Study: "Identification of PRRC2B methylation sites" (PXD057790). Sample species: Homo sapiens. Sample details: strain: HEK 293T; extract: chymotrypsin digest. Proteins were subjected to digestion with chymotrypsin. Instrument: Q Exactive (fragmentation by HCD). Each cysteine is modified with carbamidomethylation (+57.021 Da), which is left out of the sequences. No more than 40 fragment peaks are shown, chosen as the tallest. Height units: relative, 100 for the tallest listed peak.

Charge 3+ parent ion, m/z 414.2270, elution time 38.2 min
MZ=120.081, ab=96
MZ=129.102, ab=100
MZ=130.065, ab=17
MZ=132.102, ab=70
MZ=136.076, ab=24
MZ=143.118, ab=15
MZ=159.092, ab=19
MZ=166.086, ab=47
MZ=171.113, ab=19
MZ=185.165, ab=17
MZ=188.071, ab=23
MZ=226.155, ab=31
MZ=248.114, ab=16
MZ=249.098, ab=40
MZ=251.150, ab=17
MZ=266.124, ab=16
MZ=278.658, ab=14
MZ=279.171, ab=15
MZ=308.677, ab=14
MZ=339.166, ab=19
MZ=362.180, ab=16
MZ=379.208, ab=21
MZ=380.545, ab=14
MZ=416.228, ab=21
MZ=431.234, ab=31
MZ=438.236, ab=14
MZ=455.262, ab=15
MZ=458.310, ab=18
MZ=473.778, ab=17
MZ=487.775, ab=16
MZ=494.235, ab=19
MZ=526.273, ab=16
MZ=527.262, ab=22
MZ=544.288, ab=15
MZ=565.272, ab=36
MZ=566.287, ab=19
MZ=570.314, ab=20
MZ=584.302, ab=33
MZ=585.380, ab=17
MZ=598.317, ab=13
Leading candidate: TPKQEIQHLF
Est. probability: 99%
Mods: none | Elemental formula: C57H89N15O16 | Theoretical neutral mass: 1239.6612 Da | Explained intensity: 35% | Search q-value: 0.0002 | Protein: Dolichyl-diphosphooligosaccharide--protein glycosyltransferase subunit 2 (RPN2, P04844) | Protein's organism: Homo sapiens | Precursor neutral mass: 1239.659 Da
Fragment annotation: 166.09 y(1) +F, 279.17 y(2) +L, 416.23 y(3) +H, 544.29 y(4) +Q, 570.31 y(9)^2+, 380.55 y(9)^3+, 455.26 b(4), 584.30 b(5) +E, 527.26 y(4)-17, 438.24 b(4)-17, 171.11 a(2), 379.21 int. IQH, 120.08 imm F